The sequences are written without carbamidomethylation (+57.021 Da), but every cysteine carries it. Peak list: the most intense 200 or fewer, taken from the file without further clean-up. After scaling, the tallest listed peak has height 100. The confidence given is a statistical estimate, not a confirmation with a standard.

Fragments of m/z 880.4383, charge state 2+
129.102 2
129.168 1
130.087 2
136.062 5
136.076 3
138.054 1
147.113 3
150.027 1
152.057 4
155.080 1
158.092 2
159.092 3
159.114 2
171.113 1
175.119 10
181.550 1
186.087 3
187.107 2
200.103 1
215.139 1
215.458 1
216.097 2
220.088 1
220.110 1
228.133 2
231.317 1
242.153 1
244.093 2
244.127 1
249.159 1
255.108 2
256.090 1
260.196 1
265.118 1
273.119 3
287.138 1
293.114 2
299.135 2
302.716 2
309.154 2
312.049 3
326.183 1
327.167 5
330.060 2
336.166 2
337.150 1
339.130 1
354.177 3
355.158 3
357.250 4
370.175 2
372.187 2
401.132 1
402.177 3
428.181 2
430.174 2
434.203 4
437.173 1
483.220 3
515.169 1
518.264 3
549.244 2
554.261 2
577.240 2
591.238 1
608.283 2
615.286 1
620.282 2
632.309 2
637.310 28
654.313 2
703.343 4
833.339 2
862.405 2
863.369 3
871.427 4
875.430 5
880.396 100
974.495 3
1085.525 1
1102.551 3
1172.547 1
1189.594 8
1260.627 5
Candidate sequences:
- QGSVQASQVTAAN[Deamidated]CPLK (prob. 98%)
Intensity explained: 24%; Cleavages seen: 13 of 16; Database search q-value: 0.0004; Protein match: Cystatin cpi-1 (cpi-1, G5EDZ9); Location: 86-102; Neutral mass: 1758.862 Da
Matched peaks: 147.11 is y1 | 260.20 is y2 | 357.25 is y3 | 632.31 is y5 | 703.34 is y6 | 875.43 is y8 | 974.50 is y9 | 1102.55 is y10 | 1189.59 is y11 | 1260.63 is y12 | 186.09 is b2 | 273.12 is b3 | 372.19 is b4 | 129.10 is y1-H2O | 130.09 is y1-NH3 | 615.29 is y5-NH3 | 1085.53 is y10-NH3 | 255.11 is b3-H2O | 256.09 is b3-NH3 | 354.18 is b4-H2O | 355.16 is b4-NH3 | 483.22 is b5-NH3 | 554.26 is b6-NH3 | 158.09 is a2 | 871.43 is precursor-H2O^2 | 244.13 is int(GSV)

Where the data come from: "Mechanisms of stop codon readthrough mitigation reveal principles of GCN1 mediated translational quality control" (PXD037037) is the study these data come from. The study covers Caenorhabditis elegans and Homo sapiens. The peptides result from digestion with trypsin. Fragment spectra were generated by HCD and measured on Q Exactive HF.